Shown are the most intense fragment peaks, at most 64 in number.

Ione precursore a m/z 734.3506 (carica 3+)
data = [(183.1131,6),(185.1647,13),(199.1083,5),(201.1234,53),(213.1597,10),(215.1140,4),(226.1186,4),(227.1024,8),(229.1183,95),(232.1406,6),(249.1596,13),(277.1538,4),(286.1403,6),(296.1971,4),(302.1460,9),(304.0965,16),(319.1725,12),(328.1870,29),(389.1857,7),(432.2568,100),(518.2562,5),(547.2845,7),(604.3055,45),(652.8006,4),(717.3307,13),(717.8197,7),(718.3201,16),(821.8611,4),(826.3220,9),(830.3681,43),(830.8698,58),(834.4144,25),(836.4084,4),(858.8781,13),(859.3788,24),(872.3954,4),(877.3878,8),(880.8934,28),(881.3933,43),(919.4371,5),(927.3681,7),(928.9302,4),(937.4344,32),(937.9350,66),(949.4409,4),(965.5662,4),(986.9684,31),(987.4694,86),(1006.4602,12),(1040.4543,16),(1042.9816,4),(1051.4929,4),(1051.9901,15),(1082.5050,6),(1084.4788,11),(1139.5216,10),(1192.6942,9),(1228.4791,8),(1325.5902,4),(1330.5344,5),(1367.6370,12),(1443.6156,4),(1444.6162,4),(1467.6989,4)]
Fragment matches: 185.1647: internal-VI-CO; 199.1083: internal-TP; 201.1234: a2; 213.1597: internal-VI; 215.1140: y2-NH3; 227.1024: internal-PE; 229.1183: b2; 232.1406: y2; 249.1596: internal-YL-CO; 277.1538: internal-YL; 286.1403: internal-LGD; 302.1460: y3-NH3; 304.0965: internal-MGD; 319.1725: y3; 328.1870: b3; 432.2568: y4; 547.2845: y5; 604.3055: y6; 718.3201: y7-NH3; 821.8611: y15-NH3++; 830.3681: y15++; 830.8698: y15++ M+1; 834.4144: y8; 880.8934: y16++; 881.3933: y16++ M+1; 919.4371: b8; 928.9302: y17-NH3++; 937.4344: y17++; 937.9350: y17++ M+1; 949.4409: y9; 986.9684: y18++; 1006.4602: y10; 1042.9816: y19-NH3++; 1051.4929: y19++; 1082.5050: b9; 1367.6370: b12
ID: VEVITPEEYLGDVMGDLSGR with a sodium ion in place of a proton (+21.982 Da); the site is not settled
Certainty: 0.90
Protein's organism: Chlorobaculum tepidum

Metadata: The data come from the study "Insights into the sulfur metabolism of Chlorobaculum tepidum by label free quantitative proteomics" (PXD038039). Derived from Chlorobaculum tepidum TLS. Experimental condition: material: whole cell lysate; time: 40 hours post incubation. Digested with trypsin. Fragmentation technique: HCD.